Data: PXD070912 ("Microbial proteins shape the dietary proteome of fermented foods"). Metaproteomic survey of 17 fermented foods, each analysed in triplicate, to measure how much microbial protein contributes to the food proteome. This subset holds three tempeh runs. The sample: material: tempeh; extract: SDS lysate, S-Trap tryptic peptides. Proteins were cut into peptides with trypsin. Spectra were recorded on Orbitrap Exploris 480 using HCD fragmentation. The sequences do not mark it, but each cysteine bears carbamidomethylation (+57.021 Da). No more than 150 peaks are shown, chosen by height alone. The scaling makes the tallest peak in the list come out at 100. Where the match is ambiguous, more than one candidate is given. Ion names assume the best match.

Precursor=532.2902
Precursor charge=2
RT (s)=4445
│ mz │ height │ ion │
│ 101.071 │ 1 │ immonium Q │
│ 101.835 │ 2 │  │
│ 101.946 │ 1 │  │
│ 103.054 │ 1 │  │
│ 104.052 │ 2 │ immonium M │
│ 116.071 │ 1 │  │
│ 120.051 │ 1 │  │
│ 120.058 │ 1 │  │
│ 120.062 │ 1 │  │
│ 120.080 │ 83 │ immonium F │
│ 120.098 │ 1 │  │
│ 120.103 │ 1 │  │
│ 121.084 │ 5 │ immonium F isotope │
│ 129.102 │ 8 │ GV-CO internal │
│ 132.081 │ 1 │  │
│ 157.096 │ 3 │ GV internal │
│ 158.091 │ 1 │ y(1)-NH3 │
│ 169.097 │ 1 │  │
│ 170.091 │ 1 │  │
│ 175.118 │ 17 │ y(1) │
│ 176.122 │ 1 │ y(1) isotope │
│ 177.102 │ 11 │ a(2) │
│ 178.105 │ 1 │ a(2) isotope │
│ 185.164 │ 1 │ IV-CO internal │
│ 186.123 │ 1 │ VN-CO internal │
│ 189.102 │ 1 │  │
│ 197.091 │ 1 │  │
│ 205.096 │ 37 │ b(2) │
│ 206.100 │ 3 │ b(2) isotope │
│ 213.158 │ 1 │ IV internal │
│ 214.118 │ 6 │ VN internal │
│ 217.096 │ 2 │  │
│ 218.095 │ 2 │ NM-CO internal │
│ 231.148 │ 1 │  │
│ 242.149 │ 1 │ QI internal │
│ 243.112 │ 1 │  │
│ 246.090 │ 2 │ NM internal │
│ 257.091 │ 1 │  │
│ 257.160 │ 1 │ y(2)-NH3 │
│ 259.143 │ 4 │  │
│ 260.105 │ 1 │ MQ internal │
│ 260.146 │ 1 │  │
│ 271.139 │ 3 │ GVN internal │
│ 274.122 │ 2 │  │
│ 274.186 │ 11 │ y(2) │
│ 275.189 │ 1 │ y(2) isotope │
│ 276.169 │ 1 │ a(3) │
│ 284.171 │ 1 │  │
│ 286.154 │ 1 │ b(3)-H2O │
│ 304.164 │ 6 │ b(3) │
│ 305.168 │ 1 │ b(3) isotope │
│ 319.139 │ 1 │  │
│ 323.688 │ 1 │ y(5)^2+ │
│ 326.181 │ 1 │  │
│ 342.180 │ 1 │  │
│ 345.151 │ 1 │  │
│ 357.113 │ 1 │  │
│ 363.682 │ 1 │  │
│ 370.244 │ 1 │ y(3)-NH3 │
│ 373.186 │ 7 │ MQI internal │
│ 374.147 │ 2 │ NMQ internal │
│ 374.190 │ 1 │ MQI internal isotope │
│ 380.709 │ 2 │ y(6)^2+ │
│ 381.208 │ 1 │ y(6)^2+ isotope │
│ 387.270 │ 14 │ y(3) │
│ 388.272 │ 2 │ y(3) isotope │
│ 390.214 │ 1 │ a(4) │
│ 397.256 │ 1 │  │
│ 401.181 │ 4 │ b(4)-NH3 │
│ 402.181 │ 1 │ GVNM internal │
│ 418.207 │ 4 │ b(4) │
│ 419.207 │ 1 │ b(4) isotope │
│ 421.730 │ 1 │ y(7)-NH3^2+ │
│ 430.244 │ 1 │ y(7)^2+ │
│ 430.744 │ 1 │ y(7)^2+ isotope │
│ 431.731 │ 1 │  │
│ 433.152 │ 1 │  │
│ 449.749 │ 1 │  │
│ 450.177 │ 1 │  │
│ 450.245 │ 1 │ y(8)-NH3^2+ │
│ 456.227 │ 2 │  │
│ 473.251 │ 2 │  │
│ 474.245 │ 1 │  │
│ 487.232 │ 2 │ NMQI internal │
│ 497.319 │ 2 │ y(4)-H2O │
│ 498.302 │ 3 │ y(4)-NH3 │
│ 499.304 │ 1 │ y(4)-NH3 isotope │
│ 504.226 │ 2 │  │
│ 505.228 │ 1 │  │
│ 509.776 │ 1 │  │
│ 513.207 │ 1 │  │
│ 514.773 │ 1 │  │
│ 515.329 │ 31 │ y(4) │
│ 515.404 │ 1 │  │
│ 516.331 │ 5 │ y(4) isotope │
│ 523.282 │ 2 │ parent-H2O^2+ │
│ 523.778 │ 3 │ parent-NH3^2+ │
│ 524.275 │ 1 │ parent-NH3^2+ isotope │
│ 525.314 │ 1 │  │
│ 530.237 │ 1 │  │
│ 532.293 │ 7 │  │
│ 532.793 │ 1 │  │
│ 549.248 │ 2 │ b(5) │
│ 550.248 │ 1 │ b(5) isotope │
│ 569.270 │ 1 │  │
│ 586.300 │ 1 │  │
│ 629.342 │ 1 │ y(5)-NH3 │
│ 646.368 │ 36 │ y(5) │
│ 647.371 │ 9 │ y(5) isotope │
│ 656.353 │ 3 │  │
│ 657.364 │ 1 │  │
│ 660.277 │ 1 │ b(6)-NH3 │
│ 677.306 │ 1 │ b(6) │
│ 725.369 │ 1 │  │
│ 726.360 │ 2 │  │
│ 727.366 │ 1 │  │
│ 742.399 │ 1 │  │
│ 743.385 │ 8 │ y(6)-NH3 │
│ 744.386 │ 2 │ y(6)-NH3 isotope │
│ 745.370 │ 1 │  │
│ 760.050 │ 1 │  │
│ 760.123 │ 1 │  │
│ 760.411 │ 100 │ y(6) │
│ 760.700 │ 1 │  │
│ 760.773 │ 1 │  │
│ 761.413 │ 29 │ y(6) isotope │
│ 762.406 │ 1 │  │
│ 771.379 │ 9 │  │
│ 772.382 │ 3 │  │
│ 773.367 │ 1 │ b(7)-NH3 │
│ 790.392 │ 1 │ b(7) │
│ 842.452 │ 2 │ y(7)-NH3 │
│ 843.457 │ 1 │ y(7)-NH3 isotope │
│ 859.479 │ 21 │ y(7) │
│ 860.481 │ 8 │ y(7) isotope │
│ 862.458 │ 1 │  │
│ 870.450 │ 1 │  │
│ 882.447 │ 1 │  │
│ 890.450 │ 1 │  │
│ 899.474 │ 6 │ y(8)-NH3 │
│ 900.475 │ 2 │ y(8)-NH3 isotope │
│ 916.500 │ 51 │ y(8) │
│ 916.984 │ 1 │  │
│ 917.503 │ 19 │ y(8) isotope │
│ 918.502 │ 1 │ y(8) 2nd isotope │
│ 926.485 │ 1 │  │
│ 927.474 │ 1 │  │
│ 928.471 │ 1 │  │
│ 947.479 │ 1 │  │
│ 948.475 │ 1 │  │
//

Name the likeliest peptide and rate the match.
* FGVNMQIVR (99%)

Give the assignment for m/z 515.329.
m/z 515.329 is assigned as y(4), that is, the last 4 residues (QIVR), charge 1+.

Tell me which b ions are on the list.
b2, b3, b4, b5, b6 and b7.